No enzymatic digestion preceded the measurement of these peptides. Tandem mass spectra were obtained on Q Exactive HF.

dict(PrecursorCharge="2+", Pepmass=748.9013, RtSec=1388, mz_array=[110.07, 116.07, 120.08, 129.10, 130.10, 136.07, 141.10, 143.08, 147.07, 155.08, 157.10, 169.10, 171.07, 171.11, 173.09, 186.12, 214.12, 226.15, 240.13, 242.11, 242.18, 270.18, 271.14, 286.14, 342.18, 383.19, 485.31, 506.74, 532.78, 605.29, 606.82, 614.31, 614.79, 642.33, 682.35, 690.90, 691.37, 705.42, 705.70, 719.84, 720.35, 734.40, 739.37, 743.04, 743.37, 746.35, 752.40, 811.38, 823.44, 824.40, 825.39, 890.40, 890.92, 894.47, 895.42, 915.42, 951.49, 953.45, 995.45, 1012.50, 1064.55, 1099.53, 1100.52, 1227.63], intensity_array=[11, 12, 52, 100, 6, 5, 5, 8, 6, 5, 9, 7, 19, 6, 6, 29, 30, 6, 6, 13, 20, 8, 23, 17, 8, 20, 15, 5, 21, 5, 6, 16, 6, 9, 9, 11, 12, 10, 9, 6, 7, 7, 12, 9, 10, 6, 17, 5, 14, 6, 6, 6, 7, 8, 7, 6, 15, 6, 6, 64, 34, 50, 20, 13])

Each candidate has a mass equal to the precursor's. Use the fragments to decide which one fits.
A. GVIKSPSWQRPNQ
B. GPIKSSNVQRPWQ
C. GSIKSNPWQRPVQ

A (GVIKSPSWQRPNQ). Matches among the b and y ions: 10 for A, 2 for B and 1 for C.

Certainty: 0.99
Peak annotations: a2 129.10, y8 1012.50, y9 1099.53, a3 242.18, y10(2+) 614.31, b5 485.31, y10 1227.63, b2 157.10, y5 642.33, b3 270.18, a2 M+1 130.10, y1 147.07, y8(2+) 506.74, y6-NH3 811.38